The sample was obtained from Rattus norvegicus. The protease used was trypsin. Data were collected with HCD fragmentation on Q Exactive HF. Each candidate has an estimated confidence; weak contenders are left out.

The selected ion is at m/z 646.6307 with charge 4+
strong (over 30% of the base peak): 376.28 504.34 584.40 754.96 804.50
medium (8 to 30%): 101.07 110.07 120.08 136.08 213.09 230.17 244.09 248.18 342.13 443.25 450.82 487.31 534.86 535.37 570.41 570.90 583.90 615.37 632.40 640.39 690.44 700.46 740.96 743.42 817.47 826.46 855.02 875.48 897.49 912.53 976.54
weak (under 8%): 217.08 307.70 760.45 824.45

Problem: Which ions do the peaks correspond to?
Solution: {"376.28": "y(1)+", "504.34": "y(2)+", "632.40": "y(3)+", "760.45": "y(4)+", "875.48": "y(5)+", "450.82": "b(4)++", "534.86": "b(6)++", "584.40": "b(7)++", "690.44": "b(9)++", "754.96": "b(10)++", "804.50": "b(11)++", "855.02": "b(12)++", "912.53": "b(13)++", "487.31": "y(2)-NH3+", "615.37": "y(3)-NH3+", "743.42": "y(4)-NH3+", "213.09": "internal-PD", "217.08": "internal-TD", "244.09": "internal-DQ", "342.13": "internal-PDE", "101.07": "immonium Q", "230.17": "intact tag"}

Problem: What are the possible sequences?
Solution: {"(tmt)-SIIK(tmt)PAVPDEVTDQQQK(tmt)": "near certain"}